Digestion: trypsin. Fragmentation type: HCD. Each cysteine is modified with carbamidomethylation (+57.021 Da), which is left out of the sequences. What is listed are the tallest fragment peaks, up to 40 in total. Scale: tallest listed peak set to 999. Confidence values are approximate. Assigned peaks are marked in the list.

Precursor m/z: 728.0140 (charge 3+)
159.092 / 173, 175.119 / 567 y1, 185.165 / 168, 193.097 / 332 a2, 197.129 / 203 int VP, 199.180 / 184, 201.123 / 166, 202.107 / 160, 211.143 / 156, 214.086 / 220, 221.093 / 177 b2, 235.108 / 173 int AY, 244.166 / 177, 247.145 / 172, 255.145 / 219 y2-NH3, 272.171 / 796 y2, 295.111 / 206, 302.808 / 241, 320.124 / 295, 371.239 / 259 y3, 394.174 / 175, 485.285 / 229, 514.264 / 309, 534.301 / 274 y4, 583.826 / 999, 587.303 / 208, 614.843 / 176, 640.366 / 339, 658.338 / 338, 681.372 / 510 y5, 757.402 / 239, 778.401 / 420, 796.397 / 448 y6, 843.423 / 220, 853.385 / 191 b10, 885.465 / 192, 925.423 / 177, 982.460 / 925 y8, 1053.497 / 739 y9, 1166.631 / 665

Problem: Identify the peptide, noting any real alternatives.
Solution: GYFGGGTAAAYLAGEDFYVPR
Certainty: 0.99
Lower-ranked matches: none found

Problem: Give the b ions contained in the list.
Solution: b2 and b10.